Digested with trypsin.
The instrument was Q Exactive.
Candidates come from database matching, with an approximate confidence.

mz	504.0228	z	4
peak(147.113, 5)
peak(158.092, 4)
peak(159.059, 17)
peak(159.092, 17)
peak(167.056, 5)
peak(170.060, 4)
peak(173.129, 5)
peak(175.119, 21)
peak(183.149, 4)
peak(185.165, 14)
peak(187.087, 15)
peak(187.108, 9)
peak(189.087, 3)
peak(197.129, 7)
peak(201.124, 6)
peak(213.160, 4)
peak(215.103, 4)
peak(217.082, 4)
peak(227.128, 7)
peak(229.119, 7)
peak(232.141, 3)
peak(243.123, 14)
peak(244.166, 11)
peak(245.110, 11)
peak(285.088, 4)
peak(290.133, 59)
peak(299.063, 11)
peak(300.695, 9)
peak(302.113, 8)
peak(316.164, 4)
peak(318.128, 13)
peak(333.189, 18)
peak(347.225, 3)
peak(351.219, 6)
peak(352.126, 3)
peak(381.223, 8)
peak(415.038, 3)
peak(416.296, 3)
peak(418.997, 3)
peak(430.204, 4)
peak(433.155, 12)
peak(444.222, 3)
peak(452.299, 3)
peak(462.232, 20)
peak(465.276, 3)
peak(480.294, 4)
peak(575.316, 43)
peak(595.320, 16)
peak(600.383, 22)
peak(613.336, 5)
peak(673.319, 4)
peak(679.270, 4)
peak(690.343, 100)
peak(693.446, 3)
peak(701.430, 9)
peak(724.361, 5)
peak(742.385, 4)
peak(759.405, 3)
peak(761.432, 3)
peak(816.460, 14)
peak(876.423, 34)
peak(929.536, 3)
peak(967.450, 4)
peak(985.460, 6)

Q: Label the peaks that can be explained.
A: y1-NH3 = 158.092, y1 = 175.119, y5^2+ = 300.695, y6^2+ = 351.219, b3-H2O = 381.223, y3 = 416.296, y8^2+ = 465.276, b4-H2O = 480.294, b5-H2O = 595.320, y5 = 600.383, b5 = 613.336, y6 = 701.430, b6-H2O = 724.361, y7 = 816.460, y8 = 929.536, b8-H2O = 967.450, b8 = 985.460

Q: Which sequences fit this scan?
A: ELRVDEQDVIDTPSLKR, firm
Probably co-isolated: MWDIETGR/2 at m/z 504.24, with y2 = 232.141, b2 = 318.128, y3 = 333.189, b3 = 433.155, y4 = 462.232, y5 = 575.316, y6 = 690.343, y7 = 876.423